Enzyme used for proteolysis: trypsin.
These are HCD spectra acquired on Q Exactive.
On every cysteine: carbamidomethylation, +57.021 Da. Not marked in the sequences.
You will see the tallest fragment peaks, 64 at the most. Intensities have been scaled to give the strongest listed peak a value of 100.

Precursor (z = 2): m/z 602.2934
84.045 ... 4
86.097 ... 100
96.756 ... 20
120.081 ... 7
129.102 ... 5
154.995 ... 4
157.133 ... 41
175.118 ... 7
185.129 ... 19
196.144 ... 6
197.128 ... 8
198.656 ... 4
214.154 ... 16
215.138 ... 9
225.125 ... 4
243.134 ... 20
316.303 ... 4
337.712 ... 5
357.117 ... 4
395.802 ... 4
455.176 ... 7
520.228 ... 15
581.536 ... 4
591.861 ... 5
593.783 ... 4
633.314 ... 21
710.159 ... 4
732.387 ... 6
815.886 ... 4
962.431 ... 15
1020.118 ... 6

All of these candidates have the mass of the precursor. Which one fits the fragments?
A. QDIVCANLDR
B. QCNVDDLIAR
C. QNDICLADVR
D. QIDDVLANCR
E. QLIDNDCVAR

D, which is QIDDVLANCR. b and y ions matched in the spectrum: 1 for A, 1 for B, 1 for C, 5 for D and 2 for E.

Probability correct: 0.99
Explained peaks: 86.097 [immonium L/I] | 157.133 [int LA-CO] | 633.314 [y5] | 185.129 [int LA] | 214.154 [a2] | 520.228 [y4] | 962.431 [y8] | 455.176 [b4-NH3] | 175.118 [y1] | 732.387 [y6] | 593.783 [precursor-NH3^2] | 84.045 [immonium Q-NH3] | 225.125 [b2-NH3]